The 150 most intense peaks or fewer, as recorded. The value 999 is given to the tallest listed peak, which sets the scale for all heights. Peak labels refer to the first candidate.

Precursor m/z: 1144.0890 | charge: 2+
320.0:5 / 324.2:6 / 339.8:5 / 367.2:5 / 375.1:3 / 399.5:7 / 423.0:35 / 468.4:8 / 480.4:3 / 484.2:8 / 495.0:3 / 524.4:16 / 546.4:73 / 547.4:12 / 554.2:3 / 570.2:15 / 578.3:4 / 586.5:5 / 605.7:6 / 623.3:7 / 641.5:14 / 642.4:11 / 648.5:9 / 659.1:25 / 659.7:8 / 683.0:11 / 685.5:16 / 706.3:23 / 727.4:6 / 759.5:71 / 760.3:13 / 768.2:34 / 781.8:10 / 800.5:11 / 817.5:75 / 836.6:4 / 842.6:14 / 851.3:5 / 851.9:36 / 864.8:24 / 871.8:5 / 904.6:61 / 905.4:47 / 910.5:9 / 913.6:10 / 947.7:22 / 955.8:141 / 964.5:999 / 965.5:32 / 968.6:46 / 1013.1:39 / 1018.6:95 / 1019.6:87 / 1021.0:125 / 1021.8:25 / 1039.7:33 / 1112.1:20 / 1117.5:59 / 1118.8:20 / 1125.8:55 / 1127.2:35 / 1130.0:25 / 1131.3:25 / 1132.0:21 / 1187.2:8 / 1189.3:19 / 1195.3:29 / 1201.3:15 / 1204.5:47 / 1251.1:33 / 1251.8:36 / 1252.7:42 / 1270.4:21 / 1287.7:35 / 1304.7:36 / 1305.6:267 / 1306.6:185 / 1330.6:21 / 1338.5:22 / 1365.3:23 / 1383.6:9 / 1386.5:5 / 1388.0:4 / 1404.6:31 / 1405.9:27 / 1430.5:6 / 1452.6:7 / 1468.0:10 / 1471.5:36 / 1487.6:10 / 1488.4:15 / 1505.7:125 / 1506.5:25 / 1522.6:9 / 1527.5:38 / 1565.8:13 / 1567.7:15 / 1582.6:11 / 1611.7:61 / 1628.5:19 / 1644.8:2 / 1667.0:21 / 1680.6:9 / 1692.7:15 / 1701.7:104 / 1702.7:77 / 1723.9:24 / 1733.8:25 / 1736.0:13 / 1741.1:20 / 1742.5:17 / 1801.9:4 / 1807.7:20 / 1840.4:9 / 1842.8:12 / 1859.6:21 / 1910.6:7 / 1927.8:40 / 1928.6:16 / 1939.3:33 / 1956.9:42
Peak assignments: y18^2 or b9-18 at 964.5, y12 at 1305.6, y12 iso1 at 1306.6, y18-18^2 at 955.8, y19^2 at 1021.0, y14 at 1505.7, y16 at 1701.7, y10 at 1018.6, y16 iso1 at 1702.7, y8 at 817.5, y5 at 546.4, y9 at 904.6, b15-17 at 1611.7, y11 at 1204.5, b18 at 1956.9, y18 at 1927.8, b14 at 1527.5, y12-18 at 1287.7, y13 at 1404.6, y14 iso1 at 1506.5, b16-18 at 1723.9, y18 iso1 at 1928.6, y5 iso1 at 547.4
Candidate peptides:
1. [Delta:H(2)C(2)]-GYLPEPVTVTWNSGTLTNGVR (probable, 85%)
PTMs: an acetaldehyde adduct on the N-terminus
Precursor error: -0.4 ppm
Share of listed intensity explained: 60%
Bond coverage: 13 of 20

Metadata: This one is from Homo sapiens. The sample: strain: MCF-7; material: cells; extract: immunoprecipitate, in-gel trypsin digest. Protein cleavage by trypsin. Fragments were measured at unit resolution, so match them within 0.5 m/z.